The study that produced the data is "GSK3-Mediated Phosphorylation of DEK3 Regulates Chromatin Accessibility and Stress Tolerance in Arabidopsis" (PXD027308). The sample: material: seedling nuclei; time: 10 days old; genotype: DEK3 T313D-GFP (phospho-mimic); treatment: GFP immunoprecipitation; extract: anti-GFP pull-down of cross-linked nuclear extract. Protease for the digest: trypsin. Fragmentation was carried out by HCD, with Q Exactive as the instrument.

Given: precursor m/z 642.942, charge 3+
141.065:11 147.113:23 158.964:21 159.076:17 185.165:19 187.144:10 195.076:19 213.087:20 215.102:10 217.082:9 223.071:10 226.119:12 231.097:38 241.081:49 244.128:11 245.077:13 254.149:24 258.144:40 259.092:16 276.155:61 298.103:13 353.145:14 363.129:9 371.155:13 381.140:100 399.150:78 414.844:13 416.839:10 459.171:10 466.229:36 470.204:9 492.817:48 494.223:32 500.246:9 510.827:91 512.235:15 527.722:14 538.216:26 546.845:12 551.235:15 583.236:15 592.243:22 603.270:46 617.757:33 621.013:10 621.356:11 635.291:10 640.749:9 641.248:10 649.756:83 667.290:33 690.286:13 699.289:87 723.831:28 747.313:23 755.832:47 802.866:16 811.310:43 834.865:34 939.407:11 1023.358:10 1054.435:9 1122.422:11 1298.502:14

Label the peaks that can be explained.
- y1 +K, 147.113
- y2 +E, 276.155
- y4 +M[Oxidation]D, 538.216
- y7 +GTD, 811.310
- y8 +K, 939.407
- y8 2+, 470.204
- y9 +D, 1054.435
- y9 2+, 527.722
- y10 2+ +E, 592.243
- y11 +D, 1298.502
- y11 2+, 649.756
- y12 2+ +V, 699.289
- y13 2+ +L, 755.832
- y15 2+ +GT, 834.865
- b2 +EE, 259.092
- y2-H2O, 258.144
- y10-H2O 2+, 583.236
- y11-CH4SO 2+, 617.757
- y11-H2O 2+, 640.749
- y11-NH3 2+, 641.248
- y12-CH4SO 2+, 667.290
- y12-H2O 2+, 690.286
- y13-CH4SO 2+, 723.831
- y13-NH3 2+, 747.313
- y15-CH4SO 2+, 802.866
- b2-H2O, 241.081
- b3-H2O, 298.103
- b4-H2O, 399.150
- b5-H2O, 512.235
- a2, 231.097
- internal GT-H2O, 141.065
- internal GT, 159.076
- internal VD, 215.102
- internal TD, 217.082
- internal DK, 244.128
- internal DE, 245.077
- internal VDED, 459.171

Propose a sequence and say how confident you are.
EEGTLVDEDKGTDM[Oxidation]DEK 0.99

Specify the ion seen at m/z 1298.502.
That's y11 at m/z 1298.502, in other words the last 11 residues (DEDKGTDMDEK), charge 1+.

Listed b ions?
b2.